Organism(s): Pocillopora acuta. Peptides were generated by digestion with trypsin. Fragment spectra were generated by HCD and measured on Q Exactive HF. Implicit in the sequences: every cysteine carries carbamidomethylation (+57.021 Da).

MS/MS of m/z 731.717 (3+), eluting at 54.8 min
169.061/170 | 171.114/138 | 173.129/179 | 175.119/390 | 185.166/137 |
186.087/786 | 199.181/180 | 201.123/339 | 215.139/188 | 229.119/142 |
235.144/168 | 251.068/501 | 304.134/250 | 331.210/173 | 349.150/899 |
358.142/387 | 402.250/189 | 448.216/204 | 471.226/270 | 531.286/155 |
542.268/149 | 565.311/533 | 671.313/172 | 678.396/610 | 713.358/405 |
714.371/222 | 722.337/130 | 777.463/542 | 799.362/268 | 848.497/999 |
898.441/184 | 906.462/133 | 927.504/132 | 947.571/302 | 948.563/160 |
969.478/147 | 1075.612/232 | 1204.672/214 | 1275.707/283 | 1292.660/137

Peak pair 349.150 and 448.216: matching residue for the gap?
gap=99.066; residue=valine (V); residue mass=99.068

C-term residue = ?
R, arginine.

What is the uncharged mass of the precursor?
The value is 2192.129 Da, the product of (m/z − 1.00728) and 3.

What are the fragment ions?
175.119,y1 +R
331.210,y3 +GV
402.250,y4 +A
565.311,y5 +Y
678.396,y6 +I
777.463,y7 +V
848.497,y8 +A
947.571,y9 +V
1075.612,y10 +Q
1204.672,y11 +E
1275.707,y12 +A
186.087,b2 +GQ
349.150,b3 +Y
448.216,b4 +V
169.061,b2-NH3
171.114,int VA
358.142,int PME
471.226,int PMEI
542.268,int PMEIA
671.313,int PMEIAE

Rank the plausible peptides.
GQYVPMEIAEQVAVIYAGVR
P(correct): 99%

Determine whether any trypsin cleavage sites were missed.
No, none.